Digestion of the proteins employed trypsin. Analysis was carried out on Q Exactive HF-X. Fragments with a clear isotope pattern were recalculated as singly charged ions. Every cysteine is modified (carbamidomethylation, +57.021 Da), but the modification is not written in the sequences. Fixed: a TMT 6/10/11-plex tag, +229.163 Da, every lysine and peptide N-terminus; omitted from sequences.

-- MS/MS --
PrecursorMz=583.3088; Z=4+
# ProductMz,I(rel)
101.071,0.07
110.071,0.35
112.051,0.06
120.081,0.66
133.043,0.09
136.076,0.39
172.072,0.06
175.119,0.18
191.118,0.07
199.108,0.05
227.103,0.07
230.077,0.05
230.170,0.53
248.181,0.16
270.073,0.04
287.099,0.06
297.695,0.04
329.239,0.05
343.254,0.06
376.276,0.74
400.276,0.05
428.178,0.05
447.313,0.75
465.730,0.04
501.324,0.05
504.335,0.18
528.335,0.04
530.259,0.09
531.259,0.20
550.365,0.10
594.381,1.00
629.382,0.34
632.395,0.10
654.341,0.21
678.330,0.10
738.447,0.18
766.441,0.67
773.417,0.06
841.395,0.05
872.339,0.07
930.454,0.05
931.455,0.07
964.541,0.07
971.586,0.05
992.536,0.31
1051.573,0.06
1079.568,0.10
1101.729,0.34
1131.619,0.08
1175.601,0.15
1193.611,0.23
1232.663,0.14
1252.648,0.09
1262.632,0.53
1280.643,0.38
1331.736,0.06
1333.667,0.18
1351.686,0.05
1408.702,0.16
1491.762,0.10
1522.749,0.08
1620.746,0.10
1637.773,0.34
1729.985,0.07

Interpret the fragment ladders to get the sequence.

The precursor at m/z 583.3088, charge 4+, has a neutral mass of 2329.206 Da.

Start at 19.018 (water plus a proton) and follow the y series from the C-terminus:
y1 376.276: +357.258 = K(+229.16)
y2 447.313: +71.037 = A
y3 594.381: +147.068 = F
What remains between the final y ion and the whole peptide (MH+)? 1735.83 = an open gap

b ladder, read from the N-terminal end, beginning with a proton (1.007):
b1 343.254: +342.247 = L/I with the terminal +229.16
b2 400.276: +57.022 = G
b3 501.324: +101.048 = T
b4 629.382: +128.058 = Q
b5 766.441: +137.059 = H
b7 992.536: +226.095 = a gap, perhaps E + P
b8 1079.568: +87.032 = S
b9 1193.611: +114.043 = N
b10 1280.643: +87.032 = S
b11 1351.686: +71.043 = A
b12 1408.702: +57.016 = G
b13 1522.749: +114.047 = N
b14 1637.773: +115.024 = D

b 1637.773 plus y 594.381 differs from the neutral mass plus two protons by 99.07 = V

So far the sequence reads LGTQH{226.095}SNSAGNDVFAK, with masses in place of the unread parts. Each L may be isoleucine.

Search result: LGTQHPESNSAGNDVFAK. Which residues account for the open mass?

226.095 Da is PE, whose residues add up to 226.095.
Total: 2329.207 Da calculated, 2329.206 Da from the precursor.

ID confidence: 0.99
Interpreted peaks: 594.38 y3 | 447.31 y2 | 376.28 y1 | 766.44 b5 | 120.08 immonium F | 1262.63 b10-H2O | 230.17 tag ion | 1280.64 b10 | 110.07 immonium H | 1637.77 b14 | 629.38 b4 | 992.54 b7 | 1193.61 b9 | 1333.67 b11-H2O | 738.45 a5 | 1408.70 b12 | 1175.60 b9-H2O | 1620.75 b14-NH3 | 1079.57 b8 | 1252.65 a10 | 1522.75 b13 | 101.07 immonium Q | 227.10 internal PE | 964.54 a7 | 287.10 internal GND | 172.07 internal GN | 1051.57 a8 | 343.25 b1 | 1351.69 b11 | 199.11 internal PE-CO | 400.28 b2 | 501.32 b3 | 230.08 internal ND | 428.18 internal PESN | 297.70 y3^2